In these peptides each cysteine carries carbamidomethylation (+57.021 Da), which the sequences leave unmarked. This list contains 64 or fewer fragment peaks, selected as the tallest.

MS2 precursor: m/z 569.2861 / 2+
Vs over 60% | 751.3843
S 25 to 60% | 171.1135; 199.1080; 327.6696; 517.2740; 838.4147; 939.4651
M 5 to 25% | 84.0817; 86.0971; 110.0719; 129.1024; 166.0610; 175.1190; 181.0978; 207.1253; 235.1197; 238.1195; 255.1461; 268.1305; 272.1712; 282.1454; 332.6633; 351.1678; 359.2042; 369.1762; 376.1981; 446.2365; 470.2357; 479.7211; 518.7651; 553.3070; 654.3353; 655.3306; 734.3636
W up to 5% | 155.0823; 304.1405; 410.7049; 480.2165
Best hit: TPTSPHASSPR
Estimated confidence: 99%
Modified residues: none; Error: +0.2 ppm; Intensity explained: 83%; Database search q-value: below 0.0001
What each peak is: 110.0719 -> H immonium, 171.1135 -> a(2), 175.1190 -> y(1), 181.0978 -> b(2)-H2O, 199.1080 -> b(2), 207.1253 -> int PH-CO, 235.1197 -> int PH, 255.1461 -> y(2)-NH3, 272.1712 -> y(2), 282.1454 -> b(3)-H2O, 327.6696 -> y(6) 2+, 359.2042 -> y(3), 369.1762 -> b(4)-H2O, 376.1981 -> y(7) 2+, 410.7049 -> y(8)-H2O 2+, 446.2365 -> y(4), 470.2357 -> y(9) 2+, 517.2740 -> y(5), 518.7651 -> y(10) 2+, 654.3353 -> y(6), 734.3636 -> y(7)-NH3, 751.3843 -> y(7), 838.4147 -> y(8), 939.4651 -> y(9)

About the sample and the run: The sample analysed here came from Arabidopsis thaliana. Recorded for this sample: strain: Col-0; material: roots; treatment: naphthyl acetic acid; dose: 5 µM; time: 3 days after treatment (17 days growth); medium: 0.3x Murashige and Skoog, 1% sucrose, liquid; extract: anti-GFP co-immunoprecipitation of crosslinked microsomes. The digesting enzyme was trypsin. Acquired on Q Exactive.